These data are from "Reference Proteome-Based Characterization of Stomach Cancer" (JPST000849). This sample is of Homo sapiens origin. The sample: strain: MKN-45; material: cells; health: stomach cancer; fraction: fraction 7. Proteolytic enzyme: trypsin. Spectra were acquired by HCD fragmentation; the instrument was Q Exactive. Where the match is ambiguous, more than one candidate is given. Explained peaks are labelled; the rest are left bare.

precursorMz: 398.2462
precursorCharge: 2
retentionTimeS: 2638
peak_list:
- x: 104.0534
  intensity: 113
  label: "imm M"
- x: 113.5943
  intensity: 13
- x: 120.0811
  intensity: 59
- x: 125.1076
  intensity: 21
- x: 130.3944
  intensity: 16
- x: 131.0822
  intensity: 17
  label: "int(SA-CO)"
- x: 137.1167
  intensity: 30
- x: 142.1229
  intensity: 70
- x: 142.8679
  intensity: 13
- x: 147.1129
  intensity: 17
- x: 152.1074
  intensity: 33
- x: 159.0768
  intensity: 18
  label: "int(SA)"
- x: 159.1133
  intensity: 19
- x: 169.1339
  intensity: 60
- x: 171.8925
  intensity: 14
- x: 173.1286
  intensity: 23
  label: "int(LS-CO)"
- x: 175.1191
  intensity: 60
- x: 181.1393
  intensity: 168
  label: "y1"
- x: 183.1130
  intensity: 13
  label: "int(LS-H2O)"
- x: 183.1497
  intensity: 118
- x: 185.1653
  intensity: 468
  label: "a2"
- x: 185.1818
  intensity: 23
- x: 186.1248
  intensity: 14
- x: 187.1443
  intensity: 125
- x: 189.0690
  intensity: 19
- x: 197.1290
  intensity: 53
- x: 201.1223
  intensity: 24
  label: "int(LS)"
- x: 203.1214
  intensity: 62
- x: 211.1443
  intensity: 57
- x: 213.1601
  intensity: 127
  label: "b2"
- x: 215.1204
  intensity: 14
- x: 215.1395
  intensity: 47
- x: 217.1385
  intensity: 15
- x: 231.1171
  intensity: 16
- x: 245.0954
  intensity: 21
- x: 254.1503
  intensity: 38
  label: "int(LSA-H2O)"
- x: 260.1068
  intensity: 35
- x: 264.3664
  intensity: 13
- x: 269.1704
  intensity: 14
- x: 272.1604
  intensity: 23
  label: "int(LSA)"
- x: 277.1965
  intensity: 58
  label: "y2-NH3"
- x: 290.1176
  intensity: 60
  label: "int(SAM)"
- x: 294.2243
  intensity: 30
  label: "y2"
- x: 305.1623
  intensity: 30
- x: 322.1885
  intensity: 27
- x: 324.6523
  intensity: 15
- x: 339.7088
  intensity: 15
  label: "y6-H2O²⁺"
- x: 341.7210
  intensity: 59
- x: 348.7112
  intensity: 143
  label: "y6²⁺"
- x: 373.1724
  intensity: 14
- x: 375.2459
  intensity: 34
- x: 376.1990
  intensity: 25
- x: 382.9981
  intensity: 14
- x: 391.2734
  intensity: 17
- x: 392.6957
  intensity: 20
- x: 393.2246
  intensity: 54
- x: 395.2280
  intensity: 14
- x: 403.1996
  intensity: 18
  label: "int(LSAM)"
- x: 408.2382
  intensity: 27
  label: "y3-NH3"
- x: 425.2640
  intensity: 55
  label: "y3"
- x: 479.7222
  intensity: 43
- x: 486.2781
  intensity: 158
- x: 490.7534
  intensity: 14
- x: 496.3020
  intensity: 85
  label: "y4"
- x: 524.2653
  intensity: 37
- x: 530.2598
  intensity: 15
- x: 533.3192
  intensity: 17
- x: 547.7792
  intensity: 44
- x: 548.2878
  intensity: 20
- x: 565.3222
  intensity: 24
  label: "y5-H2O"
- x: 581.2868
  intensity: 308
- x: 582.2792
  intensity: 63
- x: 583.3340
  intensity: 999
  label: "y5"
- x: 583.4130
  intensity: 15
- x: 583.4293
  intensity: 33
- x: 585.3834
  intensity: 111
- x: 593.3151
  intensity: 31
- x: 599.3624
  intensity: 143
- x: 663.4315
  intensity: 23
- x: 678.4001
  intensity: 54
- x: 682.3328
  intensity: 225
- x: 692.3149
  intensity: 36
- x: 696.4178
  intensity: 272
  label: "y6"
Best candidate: VLSAMIR[+6.0201] [99%]
Modified residues: a heavy SILAC label on R7; Molecular formula: C28[13C]6H64N10O9S; Calculated monoisotopic mass: 794.4780 Da; Matched intensity: 50%; Backbone bonds with an ion: 6 of 6; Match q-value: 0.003; Protein match: 5-hydroxymethyl-dUMP N-hydrolase (DNPH1, O43598); Protein positions: 126-132; Stretches of unproven order: none